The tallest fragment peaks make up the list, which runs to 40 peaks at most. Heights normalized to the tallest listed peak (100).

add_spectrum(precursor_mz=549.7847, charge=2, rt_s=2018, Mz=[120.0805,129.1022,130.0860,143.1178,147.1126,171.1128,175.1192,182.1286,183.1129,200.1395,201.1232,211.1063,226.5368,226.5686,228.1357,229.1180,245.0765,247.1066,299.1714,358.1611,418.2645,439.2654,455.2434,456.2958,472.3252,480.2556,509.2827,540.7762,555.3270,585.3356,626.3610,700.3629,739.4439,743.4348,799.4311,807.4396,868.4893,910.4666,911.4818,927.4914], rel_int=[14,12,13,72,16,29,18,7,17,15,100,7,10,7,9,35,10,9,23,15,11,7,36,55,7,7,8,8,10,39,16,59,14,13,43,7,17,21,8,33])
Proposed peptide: QYSTM[Oxidation]ALIR [probable]
Modifications: oxidation on M5
Monoisotopic mass: 1097.5539 Da
Error: +0.8 ppm
Bonds covered: 3 of 8
Precursor neutral mass: 1097.555 Da
Fragment assignments: 175.1192 y1, 472.3252 y4, 540.7762 precursor-H2O++, 807.4396 y7
Likely also present: DLELAHSAIK (2+), giving 147.1126 y1, 229.1180 b2, 358.1611 b3, 418.2645 y4, 555.3270 y5, 626.3610 y6, 739.4439 y7, 868.4893 y8

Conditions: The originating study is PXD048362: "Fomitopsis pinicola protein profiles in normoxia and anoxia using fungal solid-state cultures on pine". The sample is from Fomitopsis pinicola. Enzymatic digestion was performed using trypsin. Source instrument: Orbitrap Exploris 480.